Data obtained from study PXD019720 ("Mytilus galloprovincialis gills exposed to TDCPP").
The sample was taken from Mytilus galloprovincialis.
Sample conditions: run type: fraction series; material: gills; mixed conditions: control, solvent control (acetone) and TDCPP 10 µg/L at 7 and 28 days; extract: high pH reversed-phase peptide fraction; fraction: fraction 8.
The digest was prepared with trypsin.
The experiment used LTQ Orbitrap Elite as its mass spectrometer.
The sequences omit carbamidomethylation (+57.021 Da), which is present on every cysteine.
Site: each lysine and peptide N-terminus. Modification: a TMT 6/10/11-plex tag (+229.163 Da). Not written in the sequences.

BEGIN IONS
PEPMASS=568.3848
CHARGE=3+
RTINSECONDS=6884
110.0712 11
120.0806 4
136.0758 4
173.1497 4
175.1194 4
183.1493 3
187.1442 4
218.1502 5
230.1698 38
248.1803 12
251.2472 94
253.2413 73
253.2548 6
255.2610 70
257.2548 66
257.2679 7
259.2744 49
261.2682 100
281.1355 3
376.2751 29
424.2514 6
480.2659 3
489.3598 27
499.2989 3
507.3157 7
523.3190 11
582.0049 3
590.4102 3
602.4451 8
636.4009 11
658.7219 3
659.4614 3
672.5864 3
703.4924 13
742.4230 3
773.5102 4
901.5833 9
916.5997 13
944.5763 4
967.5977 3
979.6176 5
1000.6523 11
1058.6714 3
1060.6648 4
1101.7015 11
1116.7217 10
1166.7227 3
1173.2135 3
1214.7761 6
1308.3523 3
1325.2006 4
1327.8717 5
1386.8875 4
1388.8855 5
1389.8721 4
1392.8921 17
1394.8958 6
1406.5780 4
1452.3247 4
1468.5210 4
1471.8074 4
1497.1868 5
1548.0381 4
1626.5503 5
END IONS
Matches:
1. KSLGGVTLLK [low, 50%]
2. KSLGGVTILK [low, 50%]
Fragment assignments for the first candidate:
230.1698 intact tag
376.2751 y1+
489.3598 y2+
703.4924 y4+
916.5997 y7+
1101.7015 b7+
1000.6523 b6+
1116.7217 y9+
901.5833 b5+
602.4451 y3+
1214.7761 b8+
1327.8717 b9+